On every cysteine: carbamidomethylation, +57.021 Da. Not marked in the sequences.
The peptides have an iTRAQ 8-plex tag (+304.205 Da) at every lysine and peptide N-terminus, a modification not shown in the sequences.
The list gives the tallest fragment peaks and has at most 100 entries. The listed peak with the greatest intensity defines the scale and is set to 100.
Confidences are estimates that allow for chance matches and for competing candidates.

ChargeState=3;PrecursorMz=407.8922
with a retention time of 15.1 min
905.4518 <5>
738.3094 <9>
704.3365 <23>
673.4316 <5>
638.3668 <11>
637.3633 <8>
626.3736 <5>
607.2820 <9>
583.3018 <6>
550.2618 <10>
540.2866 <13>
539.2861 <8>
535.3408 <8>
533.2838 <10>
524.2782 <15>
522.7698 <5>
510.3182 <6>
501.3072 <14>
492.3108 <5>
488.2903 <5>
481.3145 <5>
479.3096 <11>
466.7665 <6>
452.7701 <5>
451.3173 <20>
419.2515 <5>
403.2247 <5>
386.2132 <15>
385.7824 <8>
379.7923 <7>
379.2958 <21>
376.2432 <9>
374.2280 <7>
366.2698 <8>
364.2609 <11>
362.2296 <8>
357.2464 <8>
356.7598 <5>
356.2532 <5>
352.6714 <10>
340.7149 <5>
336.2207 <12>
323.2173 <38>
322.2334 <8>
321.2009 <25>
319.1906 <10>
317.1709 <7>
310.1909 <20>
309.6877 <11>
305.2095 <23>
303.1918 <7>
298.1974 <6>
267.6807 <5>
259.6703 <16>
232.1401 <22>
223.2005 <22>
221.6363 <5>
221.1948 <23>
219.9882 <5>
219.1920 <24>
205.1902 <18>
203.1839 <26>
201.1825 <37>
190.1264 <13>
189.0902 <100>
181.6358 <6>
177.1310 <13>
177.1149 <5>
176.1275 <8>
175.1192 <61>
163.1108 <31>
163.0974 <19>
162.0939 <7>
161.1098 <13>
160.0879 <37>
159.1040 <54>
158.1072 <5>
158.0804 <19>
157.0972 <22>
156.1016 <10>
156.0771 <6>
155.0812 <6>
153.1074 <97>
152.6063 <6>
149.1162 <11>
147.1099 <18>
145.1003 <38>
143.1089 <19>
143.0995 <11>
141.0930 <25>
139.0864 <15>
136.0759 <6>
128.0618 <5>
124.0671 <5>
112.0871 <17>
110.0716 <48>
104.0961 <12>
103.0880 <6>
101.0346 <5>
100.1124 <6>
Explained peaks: 175.1192 [y1 +R], 550.2618 [y4 +PYD], 607.2820 [y5 +G], 704.3365 [y6 +P], 352.6714 [y6++], 362.2296 [b1 +G], 259.6703 [b2++ +R], 466.7665 [b6++], 524.2782 [b7++ +D], 501.3072 [b2-NH3], 112.0871 [immonium R-NH3], 136.0759 [immonium Y]
Leading candidate: GRPGPYDR
Probability: 0.80
Also possible: anything else - 0.20

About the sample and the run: The sample analysed here came from Penaeus vannamei. Sample conditions: material: hepatopancreas; treatment: white spot syndrome virus infection; time: 12 h post infection. Protein digestion was performed with trypsin. Which instrument? Q Exactive HF.